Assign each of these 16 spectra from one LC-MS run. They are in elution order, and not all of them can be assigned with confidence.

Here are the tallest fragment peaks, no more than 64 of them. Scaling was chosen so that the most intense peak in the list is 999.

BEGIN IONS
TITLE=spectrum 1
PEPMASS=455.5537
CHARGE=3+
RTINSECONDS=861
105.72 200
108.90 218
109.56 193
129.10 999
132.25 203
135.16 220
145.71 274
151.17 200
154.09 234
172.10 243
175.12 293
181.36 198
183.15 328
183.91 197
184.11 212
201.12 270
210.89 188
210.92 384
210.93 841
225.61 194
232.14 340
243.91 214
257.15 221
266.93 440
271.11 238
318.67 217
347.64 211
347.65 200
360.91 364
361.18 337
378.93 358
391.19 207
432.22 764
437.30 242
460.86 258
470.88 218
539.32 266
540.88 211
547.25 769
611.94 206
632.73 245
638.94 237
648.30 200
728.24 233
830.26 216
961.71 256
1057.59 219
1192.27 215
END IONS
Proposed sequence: KVEVM[Oxidation]NTDAEGR
Confidence: 0.99
Precursor error: -0.7 ppm
Backbone bonds with an ion: 6 of 11
Protein match: Peptidase B (pepB, P58473)
Peak labels: y1+ 175.12, y2+ 232.14, y3+ 361.18, y4+ 432.22, y5+ 547.25, y6+ 648.30, b5-CH4SO+ 539.32

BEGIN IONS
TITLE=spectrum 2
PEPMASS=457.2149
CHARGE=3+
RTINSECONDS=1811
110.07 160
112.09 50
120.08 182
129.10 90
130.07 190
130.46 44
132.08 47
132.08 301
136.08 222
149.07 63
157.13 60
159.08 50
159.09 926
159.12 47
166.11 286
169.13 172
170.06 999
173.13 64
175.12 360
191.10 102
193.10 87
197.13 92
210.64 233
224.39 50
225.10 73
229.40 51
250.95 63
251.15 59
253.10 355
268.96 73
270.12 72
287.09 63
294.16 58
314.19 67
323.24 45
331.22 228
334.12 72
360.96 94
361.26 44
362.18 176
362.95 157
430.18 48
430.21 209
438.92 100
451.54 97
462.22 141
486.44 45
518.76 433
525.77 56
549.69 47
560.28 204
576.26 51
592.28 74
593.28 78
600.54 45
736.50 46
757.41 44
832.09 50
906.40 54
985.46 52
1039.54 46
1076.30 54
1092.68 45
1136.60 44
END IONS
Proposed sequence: WM[Oxidation]IAEGYGDRR
Confidence: 0.99
Precursor error: -1.2 ppm
Backbone bonds with an ion: 6 of 10
Protein match: Aconitate hydratase B (acnB, P36683)
Peak labels: y1+ 175.12, y2+ 331.22, y2++ 166.11, y6++ 362.18, y8++ 462.22, y9++ 518.76, y10++ 592.28, b2+ 334.12, y2-NH3+ 314.19, y8-NH3+ 906.40, y10-CH4SO++ 560.28, b2-CH4SO+ 270.12, precursor-NH3+++ 451.54, imm R-NH3 112.09, imm Y 136.08, imm W 159.09

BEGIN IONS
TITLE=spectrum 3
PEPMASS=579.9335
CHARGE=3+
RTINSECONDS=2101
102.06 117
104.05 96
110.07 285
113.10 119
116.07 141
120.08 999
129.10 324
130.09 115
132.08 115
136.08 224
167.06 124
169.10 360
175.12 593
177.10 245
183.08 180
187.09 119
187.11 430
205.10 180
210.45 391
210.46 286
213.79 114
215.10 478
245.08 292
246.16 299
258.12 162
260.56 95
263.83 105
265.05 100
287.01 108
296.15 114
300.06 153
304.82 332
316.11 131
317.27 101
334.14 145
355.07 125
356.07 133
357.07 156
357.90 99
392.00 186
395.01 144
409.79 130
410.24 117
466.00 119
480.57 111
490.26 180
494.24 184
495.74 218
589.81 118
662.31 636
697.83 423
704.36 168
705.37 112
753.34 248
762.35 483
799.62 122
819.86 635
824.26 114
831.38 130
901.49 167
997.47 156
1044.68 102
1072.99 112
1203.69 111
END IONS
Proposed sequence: VDEAGFEAAMEEQRR
Confidence: 0.90
Precursor error: -0.1 ppm
Backbone bonds with an ion: 6 of 14
Protein match: Alanine--tRNA ligase (alaS, Q8X3W8)
Peak labels: y1+ 175.12, y8++ 495.74, y11++ 662.31, y12++ 697.83, y13++ 762.35, y14++ 819.86, b2+ 215.10, y6-NH3+ 831.38, y13-H2O++ 753.34, a2+ 187.11, internal DEA 316.11, internal GFE 334.14, imm E 102.06, imm M 104.05, imm F 120.08

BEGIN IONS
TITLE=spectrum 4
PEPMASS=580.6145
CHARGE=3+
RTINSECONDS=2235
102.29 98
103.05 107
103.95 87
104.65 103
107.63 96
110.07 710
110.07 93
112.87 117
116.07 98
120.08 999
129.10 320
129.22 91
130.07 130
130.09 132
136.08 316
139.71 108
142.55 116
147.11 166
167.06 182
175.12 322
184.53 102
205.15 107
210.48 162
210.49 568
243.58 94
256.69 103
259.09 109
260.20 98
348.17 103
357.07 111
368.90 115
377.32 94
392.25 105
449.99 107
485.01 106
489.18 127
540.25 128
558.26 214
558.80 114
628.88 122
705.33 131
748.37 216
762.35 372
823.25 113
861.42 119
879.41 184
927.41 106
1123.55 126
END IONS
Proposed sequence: GRADTGFGVMTEEELK
Confidence: 0.90
Precursor error: +1.2 ppm
Backbone bonds with an ion: 7 of 15
Protein match: Bifunctional protein HldE (hldE, Q7AAQ7)
Peak labels: y1+ 147.11, y2+ 260.20, y6+ 748.37, y7+ 879.41, b6+ 558.26, b7+ 705.33, b8+ 762.35, b9+ 861.42, y1-H2O+ 129.10, y1-NH3+ 130.09, b6-H2O+ 540.25, internal TEEE 489.18, imm F 120.08

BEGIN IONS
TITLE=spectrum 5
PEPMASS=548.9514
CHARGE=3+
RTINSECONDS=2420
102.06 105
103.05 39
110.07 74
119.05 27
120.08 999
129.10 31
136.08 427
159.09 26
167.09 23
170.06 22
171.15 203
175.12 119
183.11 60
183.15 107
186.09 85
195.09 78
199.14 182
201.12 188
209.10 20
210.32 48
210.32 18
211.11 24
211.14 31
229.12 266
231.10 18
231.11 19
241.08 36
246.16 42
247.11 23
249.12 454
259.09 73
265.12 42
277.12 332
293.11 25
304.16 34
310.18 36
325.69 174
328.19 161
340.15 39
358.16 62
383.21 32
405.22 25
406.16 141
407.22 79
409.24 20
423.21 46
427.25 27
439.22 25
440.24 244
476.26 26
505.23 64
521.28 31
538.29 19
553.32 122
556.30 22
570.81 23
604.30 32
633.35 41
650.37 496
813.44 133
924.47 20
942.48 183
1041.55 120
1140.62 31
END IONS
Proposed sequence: FEEVVVEYPIGHAR
Confidence: 0.99
Precursor error: +1.0 ppm
Backbone bonds with an ion: 12 of 13
Protein match: 2-methylcitrate dehydratase (prpD, Q8X693)
Peak labels: y1+ 175.12, y2+ 246.16, y3+ 383.21, y4+ 440.24, y5+ 553.32, y6+ 650.37, y6++ 325.69, y7+ 813.44, y7++ 407.22, y8+ 942.48, y9+ 1041.55, y9++ 521.28, y10+ 1140.62, y10++ 570.81, b2+ 277.12, b3+ 406.16, b4+ 505.23, b5+ 604.30, y4-NH3+ 423.21, y6-NH3+ 633.35, y8-H2O+ 924.47, a2+ 249.12, internal GH-CO 167.09, internal VV-CO 171.15, internal PI-CO 183.15, internal GH 195.09, internal VV 199.14, internal EV-CO 201.12, internal HA 209.10, internal EV-H2O 211.11, internal PI 211.14, internal EV 229.12, internal EE-CO 231.10, internal EE-H2O 241.08, internal EE 259.09, internal EY-CO 265.12, internal EY 293.11, internal EVV-H2O 310.18, internal EVV 328.19, internal EEV-H2O 340.15, internal EEV 358.16, internal PIGH 405.22, internal EVVV 427.25, internal PIGHA 476.26, imm E 102.06, imm H 110.07, imm F 120.08, imm Y 136.08

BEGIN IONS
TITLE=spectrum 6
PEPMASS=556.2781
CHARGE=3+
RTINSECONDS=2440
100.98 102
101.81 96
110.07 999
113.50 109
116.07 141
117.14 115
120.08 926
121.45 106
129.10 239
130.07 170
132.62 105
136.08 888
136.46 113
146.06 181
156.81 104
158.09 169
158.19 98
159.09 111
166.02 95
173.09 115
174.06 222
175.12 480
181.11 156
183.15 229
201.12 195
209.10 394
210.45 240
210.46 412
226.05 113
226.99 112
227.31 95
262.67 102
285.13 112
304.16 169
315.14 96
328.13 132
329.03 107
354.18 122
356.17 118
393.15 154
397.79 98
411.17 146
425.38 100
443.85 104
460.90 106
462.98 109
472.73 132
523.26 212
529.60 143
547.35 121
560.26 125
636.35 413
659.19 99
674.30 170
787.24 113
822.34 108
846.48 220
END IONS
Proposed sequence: AHFGFNM[Oxidation]PILYNAR
Confidence: 0.99
Precursor error: +2.3 ppm
Backbone bonds with an ion: 8 of 13
Protein match: Glyoxylate/hydroxypyruvate reductase B (tkrA, P58220)
Peak labels: y1+ 175.12, y4+ 523.26, y5+ 636.35, y7+ 846.48, b2+ 209.10, b3+ 356.17, b5+ 560.26, b6+ 674.30, b7++ 411.17, y1-NH3+ 158.09, a2+ 181.11, internal HF 285.13, imm H 110.07, imm F 120.08, imm Y 136.08

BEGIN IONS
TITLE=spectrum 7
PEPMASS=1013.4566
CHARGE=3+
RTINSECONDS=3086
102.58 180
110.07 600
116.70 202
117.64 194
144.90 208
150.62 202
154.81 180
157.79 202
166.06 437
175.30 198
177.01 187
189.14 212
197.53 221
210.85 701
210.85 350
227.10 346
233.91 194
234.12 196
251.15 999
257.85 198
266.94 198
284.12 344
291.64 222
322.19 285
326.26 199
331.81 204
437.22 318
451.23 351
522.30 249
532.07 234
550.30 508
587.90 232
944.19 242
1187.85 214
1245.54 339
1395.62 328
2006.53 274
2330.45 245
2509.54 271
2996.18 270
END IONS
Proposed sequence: IHAEVPADESPEMTEGYEGFYHLASMK
Confidence: 0.60
Peak labels: b2+ 251.15, b3+ 322.19, b4+ 451.23, b5+ 550.30, b22++ 1245.54, a5+ 522.30, internal PAD 284.12, internal HAEV 437.22, imm H 110.07

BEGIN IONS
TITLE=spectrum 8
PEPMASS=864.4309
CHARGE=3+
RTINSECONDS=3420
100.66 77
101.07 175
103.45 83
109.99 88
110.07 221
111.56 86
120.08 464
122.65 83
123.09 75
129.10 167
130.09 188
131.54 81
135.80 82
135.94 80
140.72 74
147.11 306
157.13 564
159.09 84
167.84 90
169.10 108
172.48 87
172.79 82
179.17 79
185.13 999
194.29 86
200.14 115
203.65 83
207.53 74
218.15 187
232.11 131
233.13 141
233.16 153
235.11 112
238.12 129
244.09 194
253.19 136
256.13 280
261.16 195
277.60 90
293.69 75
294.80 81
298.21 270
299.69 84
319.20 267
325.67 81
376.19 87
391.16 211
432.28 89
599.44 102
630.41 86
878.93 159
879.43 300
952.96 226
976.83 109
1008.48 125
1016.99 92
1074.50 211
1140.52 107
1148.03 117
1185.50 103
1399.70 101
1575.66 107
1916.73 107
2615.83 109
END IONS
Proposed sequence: LALFDQFPYTHHMEC[Carbamidomethyl]GVLLTAK
Confidence: 0.90
Precursor error: -0.1 ppm
Backbone bonds with an ion: 7 of 21
Protein match: tRNA/tmRNA (uracil-C(5))-methyltransferase (trmA, Q8X723)
Peak labels: y1+ 147.11, y2+ 218.15, y3+ 319.20, y4+ 432.28, y15++ 878.93, b2+ 185.13, b3+ 298.21, y1-H2O+ 129.10, y1-NH3+ 130.09, y2-H2O+ 200.14, a2+ 157.13, internal LFD 376.19, internal FDQ 391.16, imm Q 101.07, imm H 110.07, imm F 120.08, y15++ 13C 879.43

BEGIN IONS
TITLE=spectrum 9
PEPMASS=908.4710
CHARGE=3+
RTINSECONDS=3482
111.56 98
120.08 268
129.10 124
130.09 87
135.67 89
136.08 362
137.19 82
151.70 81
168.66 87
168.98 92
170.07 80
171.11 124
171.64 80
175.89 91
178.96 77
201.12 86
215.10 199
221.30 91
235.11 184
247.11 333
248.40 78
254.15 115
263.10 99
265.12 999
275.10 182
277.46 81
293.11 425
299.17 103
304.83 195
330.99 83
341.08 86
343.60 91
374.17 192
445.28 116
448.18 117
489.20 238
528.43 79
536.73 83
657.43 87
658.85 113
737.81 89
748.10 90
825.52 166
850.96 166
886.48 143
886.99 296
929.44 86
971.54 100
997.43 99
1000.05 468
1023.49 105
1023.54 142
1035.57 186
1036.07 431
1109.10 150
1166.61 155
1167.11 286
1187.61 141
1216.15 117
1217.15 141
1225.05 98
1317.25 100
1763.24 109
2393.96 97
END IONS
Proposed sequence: EYVDFAGGIAVTALGHC[Carbamidomethyl]HPALVNALK
Confidence: 0.90
Precursor error: +0.4 ppm
Backbone bonds with an ion: 12 of 25
Protein match: Acetylornithine/succinyldiaminopimelate aminotransferase (argD, Q8X4S6)
Peak labels: y4+ 445.28, y6+ 657.43, y8+ 825.52, y12++ 658.85, y16++ 850.96, y17++ 886.48, y19++ 971.54, y20++ 1000.05, y21++ 1035.57, y22++ 1109.10, y23++ 1166.61, y24++ 1216.15, b2+ 293.11, b10+ 1023.49, y1-H2O+ 129.10, y1-NH3+ 130.09, b2-H2O+ 275.10, b3-H2O+ 374.17, b4-H2O+ 489.20, a2+ 265.12, internal GI 171.11, internal VT 201.12, internal VD 215.10, internal DF-CO 235.11, internal DF 263.10, internal NAL 299.17, imm F 120.08, imm Y 136.08, y17++ 13C 886.99, y21++ 13C 1036.07, y23++ 13C 1167.11

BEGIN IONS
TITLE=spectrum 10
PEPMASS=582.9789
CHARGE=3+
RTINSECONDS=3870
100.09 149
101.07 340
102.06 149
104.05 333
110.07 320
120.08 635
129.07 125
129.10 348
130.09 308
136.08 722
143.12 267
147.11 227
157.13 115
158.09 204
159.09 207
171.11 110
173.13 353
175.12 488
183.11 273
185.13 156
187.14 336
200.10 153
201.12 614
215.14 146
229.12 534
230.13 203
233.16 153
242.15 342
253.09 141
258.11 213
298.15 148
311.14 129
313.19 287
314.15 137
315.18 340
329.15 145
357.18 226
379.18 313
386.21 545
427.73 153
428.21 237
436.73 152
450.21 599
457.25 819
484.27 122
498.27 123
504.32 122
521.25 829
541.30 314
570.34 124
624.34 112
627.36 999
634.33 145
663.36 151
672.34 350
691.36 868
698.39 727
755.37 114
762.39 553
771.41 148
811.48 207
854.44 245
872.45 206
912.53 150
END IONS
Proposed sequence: VEQALMVTIAGIAAGM[Oxidation]R
Confidence: 0.99
Precursor error: -1.1 ppm
Backbone bonds with an ion: 14 of 16
Protein match: Phosphoenolpyruvate carboxylase (ppc, Q8X743)
Peak labels: y1+ 175.12, y3+ 379.18, y4+ 450.21, y5+ 521.25, y6+ 634.33, y7+ 691.36, y8+ 762.39, b2+ 229.12, b3+ 357.18, b4+ 428.21, b5+ 541.30, b6+ 672.34, b7+ 771.41, b8+ 872.45, y1-NH3+ 158.09, y3-CH4SO+ 315.18, y4-CH4SO+ 386.21, y5-CH4SO+ 457.25, y6-CH4SO+ 570.34, y7-CH4SO+ 627.36, y8-CH4SO+ 698.39, y9-CH4SO+ 811.48, y10-CH4SO+ 912.53, b8-H2O+ 854.44, a2+ 201.12, internal AAG 200.10, internal IAG 242.15, internal EQA-H2O 311.14, internal QAL 313.19, internal EQA 329.15, imm Q 101.07, imm E 102.06, imm M 104.05

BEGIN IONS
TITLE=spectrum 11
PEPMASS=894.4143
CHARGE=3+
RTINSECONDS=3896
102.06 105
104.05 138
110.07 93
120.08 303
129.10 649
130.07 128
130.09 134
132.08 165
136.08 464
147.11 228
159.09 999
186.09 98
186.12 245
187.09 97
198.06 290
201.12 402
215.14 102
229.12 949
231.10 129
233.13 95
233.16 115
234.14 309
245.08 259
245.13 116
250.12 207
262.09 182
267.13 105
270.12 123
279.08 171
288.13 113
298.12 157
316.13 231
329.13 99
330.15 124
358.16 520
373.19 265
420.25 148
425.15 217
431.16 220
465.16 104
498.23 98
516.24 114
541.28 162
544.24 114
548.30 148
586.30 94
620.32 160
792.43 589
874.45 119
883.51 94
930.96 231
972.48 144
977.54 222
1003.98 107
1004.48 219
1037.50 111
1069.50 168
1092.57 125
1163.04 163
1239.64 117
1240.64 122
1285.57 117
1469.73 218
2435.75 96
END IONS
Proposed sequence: IDEWMM[Oxidation]NYLTEFDGKPFQSVSK
Confidence: 0.95
Precursor error: +0.8 ppm
Backbone bonds with an ion: 13 of 21
Protein match: Chaperone protein HtpG (htpG, P0A6Z5)
Peak labels: y1+ 147.11, y2+ 234.14, y4+ 420.25, y5+ 548.30, y7+ 792.43, y9+ 977.54, y10+ 1092.57, y11+ 1239.64, y11++ 620.32, y13+ 1469.73, y17++ 1003.98, y18++ 1069.50, b2+ 229.12, b3+ 358.16, b4+ 544.24, y1-H2O+ 129.10, y1-NH3+ 130.09, y18-CH4SO++ 1037.50, a2+ 201.12, a4+ 516.24, internal GK 186.12, internal LT 215.14, internal TE 231.10, internal DE 245.08, internal PF 245.13, internal M[Oxidation]N 262.09, internal MM[Oxidation] 279.08, internal EW-CO 288.13, internal EW-H2O 298.12, internal EW 316.13, internal PFQ 373.19, internal M[Oxidation]NY 425.15, internal DEW 431.16, internal WMM[Oxidation] 465.16, imm E 102.06, imm M 104.05, imm F 120.08, imm Y 136.08, imm W 159.09, y17++ 13C 1004.48, y11+ 13C 1240.64

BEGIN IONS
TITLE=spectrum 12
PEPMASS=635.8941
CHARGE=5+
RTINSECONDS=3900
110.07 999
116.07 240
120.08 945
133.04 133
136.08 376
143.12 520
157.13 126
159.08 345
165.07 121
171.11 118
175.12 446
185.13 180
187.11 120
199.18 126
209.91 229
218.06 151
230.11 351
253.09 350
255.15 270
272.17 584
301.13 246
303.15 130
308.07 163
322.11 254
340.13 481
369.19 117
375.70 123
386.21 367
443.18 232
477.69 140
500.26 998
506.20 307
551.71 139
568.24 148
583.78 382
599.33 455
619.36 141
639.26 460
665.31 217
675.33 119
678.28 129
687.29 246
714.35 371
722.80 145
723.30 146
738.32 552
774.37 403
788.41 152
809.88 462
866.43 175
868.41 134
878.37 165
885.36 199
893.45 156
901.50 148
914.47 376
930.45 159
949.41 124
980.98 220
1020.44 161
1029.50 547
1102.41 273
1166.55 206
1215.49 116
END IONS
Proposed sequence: DSHPMAVM[Oxidation]C[Carbamidomethyl]GITGALAAFYHDSLDVNNPR
Confidence: 0.99
Precursor error: +0.6 ppm
Backbone bonds with an ion: 21 of 28
Protein match: Citrate synthase (gltA, P0ABH7)
Peak labels: y1+ 175.12, y2+ 272.17, y3+ 386.21, y4+ 500.26, y5+ 599.33, y6+ 714.35, y8+ 914.47, y9+ 1029.50, y10+ 1166.55, y10++ 583.78, y11++ 665.31, y13++ 774.37, y14++ 809.88, y15++ 866.43, y17++ 930.45, y18++ 980.98, b3+ 340.13, b6+ 639.26, b7+ 738.32, b8+ 885.36, b8++ 443.18, b10+ 1102.41, b10++ 551.71, b11+ 1215.49, b13++ 687.29, b14++ 722.80, y2-NH3+ 255.15, y3-NH3+ 369.19, b3-H2O+ 322.11, b13-H2O++ 678.28, internal AV-CO 143.12, internal AL-CO 157.13, internal TG 159.08, internal AV 171.11, internal AL 185.13, internal C[Carbamidomethyl]G 218.06, internal TGA 230.11, internal HD 253.09, internal YH 301.13, internal M[Oxidation]C[Carbamidomethyl] 308.07, imm H 110.07, imm F 120.08, imm C(cam) 133.04, imm Y 136.08, b14++ 13C 723.30

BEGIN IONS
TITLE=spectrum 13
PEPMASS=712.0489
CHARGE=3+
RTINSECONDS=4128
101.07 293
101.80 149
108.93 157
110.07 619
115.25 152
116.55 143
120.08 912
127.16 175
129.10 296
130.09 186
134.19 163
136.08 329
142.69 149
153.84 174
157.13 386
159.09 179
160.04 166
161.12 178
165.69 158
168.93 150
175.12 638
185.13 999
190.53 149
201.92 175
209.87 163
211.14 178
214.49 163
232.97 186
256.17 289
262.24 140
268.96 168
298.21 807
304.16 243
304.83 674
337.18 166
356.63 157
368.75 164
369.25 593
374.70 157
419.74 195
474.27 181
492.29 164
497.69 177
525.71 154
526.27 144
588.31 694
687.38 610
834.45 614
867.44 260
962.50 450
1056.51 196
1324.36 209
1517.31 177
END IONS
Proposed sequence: LALAILSGM[Oxidation]SAQQFVNAVER
Confidence: 0.99
Precursor error: -0.2 ppm
Backbone bonds with an ion: 10 of 19
Protein match: Holliday junction branch migration complex subunit RuvA (ruvA, P0A811)
Peak labels: y1+ 175.12, y2+ 304.16, y4+ 474.27, y5+ 588.31, y6+ 687.38, y7+ 834.45, y8+ 962.50, b2+ 185.13, b3+ 298.21, b4+ 369.25, a2+ 157.13, internal ALA 256.17, imm Q 101.07, imm F 120.08

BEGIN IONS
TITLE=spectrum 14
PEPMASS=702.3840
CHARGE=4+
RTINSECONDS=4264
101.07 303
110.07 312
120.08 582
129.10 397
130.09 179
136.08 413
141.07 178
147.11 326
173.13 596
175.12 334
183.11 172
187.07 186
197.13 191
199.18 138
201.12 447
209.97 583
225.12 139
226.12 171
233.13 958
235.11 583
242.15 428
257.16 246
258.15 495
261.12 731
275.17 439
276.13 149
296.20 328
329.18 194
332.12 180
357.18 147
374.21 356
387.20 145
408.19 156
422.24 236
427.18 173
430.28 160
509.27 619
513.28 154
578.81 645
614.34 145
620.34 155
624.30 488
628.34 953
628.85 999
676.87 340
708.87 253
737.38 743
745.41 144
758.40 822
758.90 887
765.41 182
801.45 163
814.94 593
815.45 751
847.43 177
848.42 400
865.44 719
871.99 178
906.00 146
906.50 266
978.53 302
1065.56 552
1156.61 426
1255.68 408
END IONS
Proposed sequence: DFGKRPQVLDVPYLLSIQLDSFQK
Confidence: 0.99
Precursor error: +0.1 ppm
Backbone bonds with an ion: 14 of 23
Protein match: DNA-directed RNA polymerase subunit beta (rpoB, P0A8V4)
Peak labels: y1+ 147.11, y2+ 275.17, y3+ 422.24, y4+ 509.27, y5+ 624.30, y6+ 737.38, y7+ 865.44, y8+ 978.53, y9+ 1065.56, b10+ 1156.61, b10++ 578.81, b11+ 1255.68, b11++ 628.34, b12++ 676.87, b13++ 758.40, b14++ 814.94, y1-H2O+ 129.10, y1-NH3+ 130.09, y2-H2O+ 257.16, y2-NH3+ 258.15, y7-H2O+ 847.43, y7-NH3+ 848.42, b16-H2O++ 906.00, a2+ 235.11, internal LS-CO 173.13, internal LS-H2O 183.11, internal VP 197.13, internal LS 201.12, internal PQ 226.12, internal PY-CO 233.13, internal IQ 242.15, internal PY 261.12, internal FQ 276.13, internal SIQ 329.18, internal QLD 357.18, internal PYL 374.21, imm Q 101.07, imm F 120.08, imm Y 136.08, b11++ 13C 628.85, b13++ 13C 758.90, b14++ 13C 815.45, b16-H2O++ 13C 906.50

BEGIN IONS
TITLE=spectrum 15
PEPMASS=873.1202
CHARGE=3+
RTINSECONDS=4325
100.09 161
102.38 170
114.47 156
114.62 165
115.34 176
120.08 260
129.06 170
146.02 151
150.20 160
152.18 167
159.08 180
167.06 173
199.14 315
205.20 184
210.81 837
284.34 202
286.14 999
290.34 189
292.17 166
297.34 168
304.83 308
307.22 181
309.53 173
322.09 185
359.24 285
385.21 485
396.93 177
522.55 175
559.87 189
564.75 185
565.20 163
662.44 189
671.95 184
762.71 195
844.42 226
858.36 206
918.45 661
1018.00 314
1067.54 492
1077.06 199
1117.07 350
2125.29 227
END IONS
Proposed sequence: ADVVVVSIFVNPMQFDRPEDLAR
Confidence: 0.90
Precursor error: +0.7 ppm
Backbone bonds with an ion: 6 of 22
Protein match: Pantothenate synthetase (panC, Q8X930)
Peak labels: y3+ 359.24, y14++ 844.42, y17++ 1018.00, y18++ 1067.54, y19++ 1117.07, b3+ 286.14, b4+ 385.21, a2+ 159.08, imm F 120.08

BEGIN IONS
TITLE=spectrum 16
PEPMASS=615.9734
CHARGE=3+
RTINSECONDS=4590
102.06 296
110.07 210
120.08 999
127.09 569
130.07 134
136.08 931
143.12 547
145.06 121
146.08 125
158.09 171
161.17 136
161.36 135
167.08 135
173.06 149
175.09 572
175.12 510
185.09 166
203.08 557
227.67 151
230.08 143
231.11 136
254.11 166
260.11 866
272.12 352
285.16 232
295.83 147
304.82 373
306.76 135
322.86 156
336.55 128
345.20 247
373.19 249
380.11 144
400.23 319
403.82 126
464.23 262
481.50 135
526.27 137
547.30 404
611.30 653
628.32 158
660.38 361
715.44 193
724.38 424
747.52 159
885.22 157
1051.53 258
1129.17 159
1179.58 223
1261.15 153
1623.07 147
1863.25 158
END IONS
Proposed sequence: AMGIPSSMFTVIFAM[Oxidation]AR
Confidence: 0.90
Precursor error: -0.2 ppm
Backbone bonds with an ion: 7 of 16
Protein match: Citrate synthase (gltA, P0ABH7)
Peak labels: y1+ 175.12, y4+ 464.23, y5+ 611.30, y6+ 724.38, b2+ 203.08, b3+ 260.11, b4+ 373.19, y1-NH3+ 158.09, y4-CH4SO+ 400.23, y5-CH4SO+ 547.30, y6-CH4SO+ 660.38, a2+ 175.09, a4+ 345.20, internal PSS-H2O 254.11, internal PSS 272.12, imm F 120.08

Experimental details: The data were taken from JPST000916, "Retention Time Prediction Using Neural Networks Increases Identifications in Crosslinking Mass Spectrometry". The sample derives from Escherichia coli. The study develops a neural network (xiRT) to predict chromatographic retention times of crosslinked peptides and uses them to rescore crosslink identifications. Data come from a DSS-crosslinked E. coli lysate separated by SEC, SCX, hSAX and reversed-phase chromatography, and from a crosslinked Fanconi anaemia monoubiquitin ligase complex separated by SCX and reversed phase. E. coli K-12 lysate SEC-fractionated, crosslinked with DSS, pooled, reduced/alkylated, LysC/trypsin digested, SCX and hSAX fractionated; nano-RP C18 50 cm LC, Q Exactive HF (or Fusion Lumos), top10 stepped-HCD, precursors z=3-6. Sample conditions: strain: K-12 BW25113; material: cell lysate (soluble high molecular weight proteome); treatment: crosslinked with disuccinimidyl suberate; extract: SEC fractions pooled, SCX and hSAX fractionation; fraction: SCX 18, hSAX 10. The digesting enzyme was trypsin.